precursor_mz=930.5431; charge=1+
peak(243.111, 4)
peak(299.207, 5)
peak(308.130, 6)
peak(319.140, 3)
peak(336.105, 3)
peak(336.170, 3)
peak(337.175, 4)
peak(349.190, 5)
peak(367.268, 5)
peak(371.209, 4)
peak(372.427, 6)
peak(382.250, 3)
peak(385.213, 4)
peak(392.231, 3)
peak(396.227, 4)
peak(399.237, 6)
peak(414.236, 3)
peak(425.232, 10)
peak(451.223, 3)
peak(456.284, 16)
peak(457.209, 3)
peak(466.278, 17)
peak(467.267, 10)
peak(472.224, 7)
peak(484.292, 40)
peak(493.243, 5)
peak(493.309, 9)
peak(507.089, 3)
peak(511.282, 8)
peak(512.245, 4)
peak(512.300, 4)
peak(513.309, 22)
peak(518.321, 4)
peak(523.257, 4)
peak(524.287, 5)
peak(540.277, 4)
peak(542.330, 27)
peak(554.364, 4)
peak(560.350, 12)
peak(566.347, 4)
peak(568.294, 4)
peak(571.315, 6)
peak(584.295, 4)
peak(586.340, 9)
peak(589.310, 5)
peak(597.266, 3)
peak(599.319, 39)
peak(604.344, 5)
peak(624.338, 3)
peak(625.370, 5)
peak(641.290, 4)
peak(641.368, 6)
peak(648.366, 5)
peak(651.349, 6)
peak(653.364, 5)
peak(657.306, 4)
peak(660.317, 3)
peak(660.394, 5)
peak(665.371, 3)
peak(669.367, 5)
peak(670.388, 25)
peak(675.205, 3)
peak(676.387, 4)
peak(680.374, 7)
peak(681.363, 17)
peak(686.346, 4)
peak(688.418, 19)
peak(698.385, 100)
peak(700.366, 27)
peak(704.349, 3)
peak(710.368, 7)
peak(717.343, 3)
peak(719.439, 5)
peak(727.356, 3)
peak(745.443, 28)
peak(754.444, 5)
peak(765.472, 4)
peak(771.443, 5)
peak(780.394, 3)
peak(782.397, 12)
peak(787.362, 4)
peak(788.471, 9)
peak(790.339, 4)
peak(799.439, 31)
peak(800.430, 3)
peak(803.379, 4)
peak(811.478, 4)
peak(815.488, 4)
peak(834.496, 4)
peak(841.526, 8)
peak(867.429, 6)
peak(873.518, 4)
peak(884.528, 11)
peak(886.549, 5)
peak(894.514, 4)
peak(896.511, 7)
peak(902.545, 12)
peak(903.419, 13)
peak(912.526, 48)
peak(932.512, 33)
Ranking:
* GQGKLDVTI (confidence 99%)
PTMs: none
Share of listed intensity explained: 51%
Cleavages seen: 8 of 8
Source protein: Filamin-B (FLNB, O75369)
Order not fixed by the main ion series: none
What each peak is: y5 560.350, y6 +K 688.418, y7 +G 745.443, y8 +Q 873.518, b3 +GQG 243.111, b4 +K 371.209, b5 +L 484.292, b6 +D 599.319, b7 +V 698.385, b8 +T 799.439, y5-18 542.330, b5-18 466.278, b5-17 467.267, b7-18 680.374, b7-17 681.363, b8-17 782.397, a7 670.388, a8 771.443, p-18 912.526, int(GKL) 299.207, int(GKLD) 414.236, int(KLDV) 456.284, b8 M+1 800.430

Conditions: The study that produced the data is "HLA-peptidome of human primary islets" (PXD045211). The analysed material came from Homo sapiens. The peptides under study were measured in the absence of a protease digestion step. Mass spectrometer: timsTOF SCP.